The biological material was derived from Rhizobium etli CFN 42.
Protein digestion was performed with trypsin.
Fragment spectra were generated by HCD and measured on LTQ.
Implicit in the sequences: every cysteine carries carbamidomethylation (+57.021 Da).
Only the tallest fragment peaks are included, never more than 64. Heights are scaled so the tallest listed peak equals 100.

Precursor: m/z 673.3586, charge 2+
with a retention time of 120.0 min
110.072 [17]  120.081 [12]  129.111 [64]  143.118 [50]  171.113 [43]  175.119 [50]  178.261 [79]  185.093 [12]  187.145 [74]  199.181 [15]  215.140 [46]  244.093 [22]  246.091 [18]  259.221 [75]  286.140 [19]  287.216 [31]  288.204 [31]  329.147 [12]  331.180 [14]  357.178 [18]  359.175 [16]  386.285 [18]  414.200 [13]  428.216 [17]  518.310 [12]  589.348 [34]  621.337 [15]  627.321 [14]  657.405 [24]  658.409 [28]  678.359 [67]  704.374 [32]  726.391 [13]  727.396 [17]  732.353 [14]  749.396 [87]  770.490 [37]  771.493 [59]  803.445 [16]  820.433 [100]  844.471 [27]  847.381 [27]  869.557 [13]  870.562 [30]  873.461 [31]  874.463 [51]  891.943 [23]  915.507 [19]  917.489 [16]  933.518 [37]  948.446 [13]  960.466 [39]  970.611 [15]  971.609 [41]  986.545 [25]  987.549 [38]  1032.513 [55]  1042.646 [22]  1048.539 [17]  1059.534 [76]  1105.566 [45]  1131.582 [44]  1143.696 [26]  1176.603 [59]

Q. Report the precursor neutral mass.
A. In daltons, 1344.703, from (m/z − 1.00728) × 2.

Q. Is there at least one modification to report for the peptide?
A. No, none to report.

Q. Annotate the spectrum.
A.
| m/z | ion |
|---|---|
| 120.081 | immonium F |
| 175.119 | y1 |
| 187.145 | a2 |
| 215.140 | b2 |
| 518.310 | y4 |
| 589.348 | y5 |
| 704.374 | y6 |
| 803.445 | y7 |
| 917.489 | y8 |
| 1032.513 | y9 |
| 1131.582 | y10 |

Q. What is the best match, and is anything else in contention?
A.
- TIVDNVDAPFVR (prob. 99%)
Probably co-isolated: AVAGDLAAGGEFLR [z=2] - b2 171.113, y2 288.204, b5 414.200, y5 621.337, y6 678.359, y7 749.396, y8 820.433, y9 933.518, y10 1048.539, y11 1105.566, y12 1176.603